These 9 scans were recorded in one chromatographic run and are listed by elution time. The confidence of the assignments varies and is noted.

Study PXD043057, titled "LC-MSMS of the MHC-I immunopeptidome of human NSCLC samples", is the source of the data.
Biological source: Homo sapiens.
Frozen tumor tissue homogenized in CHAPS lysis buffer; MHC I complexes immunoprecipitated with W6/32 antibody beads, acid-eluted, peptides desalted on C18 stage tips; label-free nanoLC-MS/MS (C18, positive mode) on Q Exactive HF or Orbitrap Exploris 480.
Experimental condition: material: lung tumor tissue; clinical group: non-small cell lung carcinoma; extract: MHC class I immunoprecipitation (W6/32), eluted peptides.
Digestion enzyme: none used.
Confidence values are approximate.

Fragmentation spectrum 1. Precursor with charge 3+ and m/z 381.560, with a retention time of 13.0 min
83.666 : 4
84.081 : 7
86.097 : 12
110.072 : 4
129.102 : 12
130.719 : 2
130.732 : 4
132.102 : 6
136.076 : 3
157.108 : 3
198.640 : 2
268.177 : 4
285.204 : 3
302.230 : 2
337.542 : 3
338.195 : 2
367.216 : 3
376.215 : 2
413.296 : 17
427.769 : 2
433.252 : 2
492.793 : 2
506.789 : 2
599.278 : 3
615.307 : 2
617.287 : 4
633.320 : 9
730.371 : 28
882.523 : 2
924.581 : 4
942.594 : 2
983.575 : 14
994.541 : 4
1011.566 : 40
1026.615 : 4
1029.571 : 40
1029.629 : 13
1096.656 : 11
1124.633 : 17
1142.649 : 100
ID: RKKPSREEL
Chance of being right: 0.95
Backbone bonds with an ion: 5 of 8
Residues whose order the peaks leave open: R1-K2, S5-E7
Assignments: b8 (1011.57) | y6 (730.37) | b3 (413.30) | a8 (983.58) | immonium L/I (86.10) | y5 (633.32) | immonium K-NH3 (84.08) | y1 (132.10) | b2-NH3 (268.18) | b8-NH3 (994.54) | b2 (285.20) | internal PSREE (599.28) | b7-NH3++ (433.25) | b7 (882.52) | y5-H2O (615.31) | b3-NH3++ (198.64)

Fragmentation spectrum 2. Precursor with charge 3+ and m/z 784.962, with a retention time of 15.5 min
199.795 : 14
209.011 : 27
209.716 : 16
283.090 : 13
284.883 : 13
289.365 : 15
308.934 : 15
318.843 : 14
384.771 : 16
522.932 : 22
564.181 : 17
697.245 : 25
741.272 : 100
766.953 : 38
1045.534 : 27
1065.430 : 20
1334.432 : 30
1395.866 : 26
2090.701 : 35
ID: unassigned

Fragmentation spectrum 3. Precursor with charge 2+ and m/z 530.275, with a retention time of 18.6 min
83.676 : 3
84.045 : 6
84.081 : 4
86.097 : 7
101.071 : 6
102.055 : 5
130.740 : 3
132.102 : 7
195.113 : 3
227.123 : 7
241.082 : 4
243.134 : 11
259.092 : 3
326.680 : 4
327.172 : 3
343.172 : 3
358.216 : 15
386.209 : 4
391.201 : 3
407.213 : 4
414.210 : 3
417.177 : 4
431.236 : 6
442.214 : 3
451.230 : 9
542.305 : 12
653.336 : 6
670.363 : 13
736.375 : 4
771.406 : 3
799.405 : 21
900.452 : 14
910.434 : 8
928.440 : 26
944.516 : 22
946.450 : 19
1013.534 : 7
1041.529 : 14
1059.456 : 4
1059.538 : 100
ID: DARAKQEEL
Chance of being right: 0.99
Backbone bonds with an ion: 7 of 8
Residues whose order the peaks leave open: A2-R3
Assignments: p (1059.54) | b8 (928.44) | y8 (944.52) | b7 (799.41) | a8 (900.45) | b6 (670.36) | b5 (542.31) | y2-H2O (243.13) | b8-H2O (910.43) | y1 (132.10) | immonium L/I (86.10) | immonium Q (101.07) | immonium E-H2O (84.05) | b6-NH3 (653.34) | immonium E (102.06) | b6-H2O++ (326.68) | immonium K-NH3 (84.08) | a7 (771.41) | b4 (414.21) | b3 (343.17) | b6-NH3++ (327.17) | b7-H2O++ (391.20)

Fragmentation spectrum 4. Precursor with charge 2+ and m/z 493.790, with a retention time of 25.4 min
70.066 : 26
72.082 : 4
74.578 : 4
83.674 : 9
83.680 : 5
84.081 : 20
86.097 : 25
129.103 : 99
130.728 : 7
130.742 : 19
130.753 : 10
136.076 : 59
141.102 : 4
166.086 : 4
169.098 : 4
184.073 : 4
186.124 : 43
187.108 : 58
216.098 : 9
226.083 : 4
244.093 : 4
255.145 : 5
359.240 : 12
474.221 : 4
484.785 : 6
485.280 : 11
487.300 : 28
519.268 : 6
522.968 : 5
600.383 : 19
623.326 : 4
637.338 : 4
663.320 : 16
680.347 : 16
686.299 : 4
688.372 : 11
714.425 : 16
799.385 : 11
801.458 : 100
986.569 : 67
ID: GKSNIQARL
Chance of being right: 0.98
Backbone bonds with an ion: 5 of 8
Residues whose order the peaks leave open: G1-K2, A7-L9
Assignments: y7 (801.46) | p (986.57) | b2 (186.12) | y4 (487.30) | immonium L/I (86.10) | immonium K-NH3 (84.08) | y5 (600.38) | y6 (714.43) | y3 (359.24) | p-NH3++ (485.28) | p-H2O++ (484.79) | b3-H2O (255.15) | b2-NH3 (169.10)

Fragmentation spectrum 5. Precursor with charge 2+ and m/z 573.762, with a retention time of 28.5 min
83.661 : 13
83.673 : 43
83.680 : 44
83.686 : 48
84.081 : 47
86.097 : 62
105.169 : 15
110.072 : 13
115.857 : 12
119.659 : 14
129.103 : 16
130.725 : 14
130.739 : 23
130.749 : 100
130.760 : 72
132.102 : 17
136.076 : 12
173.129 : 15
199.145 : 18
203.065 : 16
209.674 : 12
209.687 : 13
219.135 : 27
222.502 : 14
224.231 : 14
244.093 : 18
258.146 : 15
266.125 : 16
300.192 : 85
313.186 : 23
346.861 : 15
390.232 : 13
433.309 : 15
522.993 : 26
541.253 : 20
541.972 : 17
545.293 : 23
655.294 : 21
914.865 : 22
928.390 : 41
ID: HQFQNSADSL
Chance of being right: 0.90
Backbone bonds with an ion: 5 of 9
Residues whose order the peaks leave open: H1-Q2, F3-Q4, S6-D8
Assignments: immonium L/I (86.10) | b8 (928.39) | y2 (219.14) | b5 (655.29) | b4 (541.25) | y1 (132.10) | b2 (266.13) | immonium H (110.07)

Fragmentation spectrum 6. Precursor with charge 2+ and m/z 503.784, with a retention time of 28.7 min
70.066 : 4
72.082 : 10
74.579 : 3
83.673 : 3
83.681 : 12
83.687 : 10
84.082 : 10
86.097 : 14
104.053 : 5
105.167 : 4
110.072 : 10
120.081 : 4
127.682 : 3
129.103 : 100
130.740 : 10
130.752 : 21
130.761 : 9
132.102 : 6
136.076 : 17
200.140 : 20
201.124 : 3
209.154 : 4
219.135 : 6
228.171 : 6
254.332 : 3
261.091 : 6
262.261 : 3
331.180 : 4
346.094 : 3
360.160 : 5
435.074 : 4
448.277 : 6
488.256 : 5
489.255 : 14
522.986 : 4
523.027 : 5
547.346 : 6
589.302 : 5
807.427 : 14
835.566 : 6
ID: AKMEVKTSL
Chance of being right: 0.95
Backbone bonds with an ion: 6 of 8
Residues whose order the peaks leave open: A1-K2, K6-T7
Assignments: b2 (200.14) | y7 (807.43) | immonium L/I (86.10) | immonium K-NH3 (84.08) | immonium V (72.08) | y4 (448.28) | y5 (547.35) | y1 (132.10) | y2 (219.14) | internal KMEV (488.26) | immonium M (104.05) | internal MEV (360.16) | b3 (331.18) | y2-H2O (201.12)

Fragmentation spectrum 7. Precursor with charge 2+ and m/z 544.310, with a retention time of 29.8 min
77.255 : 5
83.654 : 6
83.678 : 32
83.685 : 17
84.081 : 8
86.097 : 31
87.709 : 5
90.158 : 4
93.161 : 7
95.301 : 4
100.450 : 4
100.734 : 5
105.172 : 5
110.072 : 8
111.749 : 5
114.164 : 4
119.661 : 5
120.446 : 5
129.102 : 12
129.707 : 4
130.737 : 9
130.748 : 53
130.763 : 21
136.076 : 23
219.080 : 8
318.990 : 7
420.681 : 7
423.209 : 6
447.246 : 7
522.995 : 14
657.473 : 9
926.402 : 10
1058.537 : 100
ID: no reliable match

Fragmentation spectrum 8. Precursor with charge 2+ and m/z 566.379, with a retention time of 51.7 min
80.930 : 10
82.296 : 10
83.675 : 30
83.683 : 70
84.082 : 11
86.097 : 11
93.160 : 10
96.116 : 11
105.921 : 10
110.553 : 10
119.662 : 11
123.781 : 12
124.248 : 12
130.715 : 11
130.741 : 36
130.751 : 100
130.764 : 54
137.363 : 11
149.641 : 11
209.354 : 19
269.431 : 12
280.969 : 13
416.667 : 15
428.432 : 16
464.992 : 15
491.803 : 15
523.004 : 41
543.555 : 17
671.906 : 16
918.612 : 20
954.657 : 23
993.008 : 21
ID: unassigned

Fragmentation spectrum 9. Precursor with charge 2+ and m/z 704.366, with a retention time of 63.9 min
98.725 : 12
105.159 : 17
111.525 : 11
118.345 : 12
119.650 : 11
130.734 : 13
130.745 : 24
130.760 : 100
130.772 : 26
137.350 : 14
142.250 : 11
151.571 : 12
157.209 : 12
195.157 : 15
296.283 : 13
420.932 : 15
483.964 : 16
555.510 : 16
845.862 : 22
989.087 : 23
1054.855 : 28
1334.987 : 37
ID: unidentified